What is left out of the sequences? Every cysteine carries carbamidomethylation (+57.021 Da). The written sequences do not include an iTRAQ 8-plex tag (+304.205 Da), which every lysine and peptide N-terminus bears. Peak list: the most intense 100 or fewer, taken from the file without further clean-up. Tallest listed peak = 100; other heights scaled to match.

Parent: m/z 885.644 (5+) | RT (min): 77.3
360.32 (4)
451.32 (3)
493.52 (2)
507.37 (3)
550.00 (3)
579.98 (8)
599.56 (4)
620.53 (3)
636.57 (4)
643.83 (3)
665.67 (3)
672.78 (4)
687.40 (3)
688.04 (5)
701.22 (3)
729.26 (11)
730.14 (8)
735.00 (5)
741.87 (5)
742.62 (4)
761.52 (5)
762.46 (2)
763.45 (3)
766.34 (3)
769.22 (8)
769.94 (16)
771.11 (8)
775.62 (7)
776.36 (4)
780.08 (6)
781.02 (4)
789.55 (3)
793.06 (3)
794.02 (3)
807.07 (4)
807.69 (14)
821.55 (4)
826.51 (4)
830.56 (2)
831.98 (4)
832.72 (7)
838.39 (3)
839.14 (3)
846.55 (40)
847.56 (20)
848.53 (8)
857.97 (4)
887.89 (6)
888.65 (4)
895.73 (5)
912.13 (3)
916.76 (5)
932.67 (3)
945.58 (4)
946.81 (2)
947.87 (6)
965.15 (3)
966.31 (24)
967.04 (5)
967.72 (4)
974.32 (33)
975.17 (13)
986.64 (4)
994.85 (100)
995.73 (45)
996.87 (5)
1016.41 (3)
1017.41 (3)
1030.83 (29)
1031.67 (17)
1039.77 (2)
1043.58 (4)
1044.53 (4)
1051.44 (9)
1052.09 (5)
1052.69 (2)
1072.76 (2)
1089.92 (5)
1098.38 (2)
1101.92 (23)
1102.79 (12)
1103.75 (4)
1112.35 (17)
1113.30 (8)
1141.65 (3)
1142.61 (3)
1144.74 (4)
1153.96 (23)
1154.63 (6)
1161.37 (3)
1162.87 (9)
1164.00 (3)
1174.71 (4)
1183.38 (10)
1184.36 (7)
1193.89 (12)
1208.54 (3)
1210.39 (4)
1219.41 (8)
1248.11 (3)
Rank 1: VASGNDHLVM[Oxidation]LTTDGDLYTLGCGEQGQLGRVPELFANR
Assignment confidence: very high, 99%
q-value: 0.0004; Protein: Regulator of chromosome condensation 1 (Rcc1, A0A8I6AEW5)
Ion assignments: 360.32 (y3+), 507.37 (y4+), 620.53 (y5+), 846.55 (y7+), 945.58 (y8+), 966.31 (y17++), 994.85 (y18++), 1051.44 (y19++), 1183.38 (y21++), 974.32 (b16++), 1030.83 (b17++), 1112.35 (b18++), 1162.87 (b19++), 1219.41 (b20++), 1193.89 (b31+++), 1101.92 (y20++ or y9+), 847.56 (y7+ M+1)

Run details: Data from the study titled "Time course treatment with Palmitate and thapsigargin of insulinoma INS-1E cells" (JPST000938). Biological source: Rattus rattus. The sample: material: INS-1E insulinoma cells; strain: INS-1E. enzyme=trypsin. Fragmentation by CID; spectra measured on LTQ Orbitrap Velos. Expect fragment mass errors of up to 0.5 m/z.